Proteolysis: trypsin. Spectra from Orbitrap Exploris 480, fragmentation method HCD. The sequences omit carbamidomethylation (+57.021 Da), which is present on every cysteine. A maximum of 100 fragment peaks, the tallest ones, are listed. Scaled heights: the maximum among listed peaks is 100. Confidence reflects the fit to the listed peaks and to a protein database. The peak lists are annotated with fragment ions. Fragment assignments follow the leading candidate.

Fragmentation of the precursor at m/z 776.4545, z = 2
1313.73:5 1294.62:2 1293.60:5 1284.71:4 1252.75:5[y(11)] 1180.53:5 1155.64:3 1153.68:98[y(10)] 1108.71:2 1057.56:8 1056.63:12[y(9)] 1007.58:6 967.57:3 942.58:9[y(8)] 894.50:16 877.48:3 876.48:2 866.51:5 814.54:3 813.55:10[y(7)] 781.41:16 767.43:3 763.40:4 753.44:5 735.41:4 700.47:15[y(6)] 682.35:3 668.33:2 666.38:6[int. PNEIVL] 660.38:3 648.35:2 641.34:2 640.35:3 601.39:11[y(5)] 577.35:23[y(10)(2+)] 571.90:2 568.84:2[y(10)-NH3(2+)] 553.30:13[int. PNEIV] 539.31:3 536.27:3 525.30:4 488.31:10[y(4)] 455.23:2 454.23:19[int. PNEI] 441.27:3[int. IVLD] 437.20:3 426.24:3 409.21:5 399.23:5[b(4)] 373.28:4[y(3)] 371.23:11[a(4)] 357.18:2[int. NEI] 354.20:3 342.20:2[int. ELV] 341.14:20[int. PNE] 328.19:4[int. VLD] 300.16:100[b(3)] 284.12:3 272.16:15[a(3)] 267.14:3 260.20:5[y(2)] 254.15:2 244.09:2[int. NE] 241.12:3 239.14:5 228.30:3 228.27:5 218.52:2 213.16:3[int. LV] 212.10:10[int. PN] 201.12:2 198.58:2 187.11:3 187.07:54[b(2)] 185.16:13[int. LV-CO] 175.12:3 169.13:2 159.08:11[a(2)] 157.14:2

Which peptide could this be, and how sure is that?
GELVPNEIVLDLLK
Match confidence: secure, 99%

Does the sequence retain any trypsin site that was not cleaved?
Missed cleavages: none.

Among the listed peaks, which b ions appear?
b2, b3 and b4.

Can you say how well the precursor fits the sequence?
Error in ppm: +1.6 (calculated m/z 776.4533).

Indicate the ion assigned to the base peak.
The identity of the m/z 300.16 peak is b(3): the first 3 residues (GEL), charge 1+.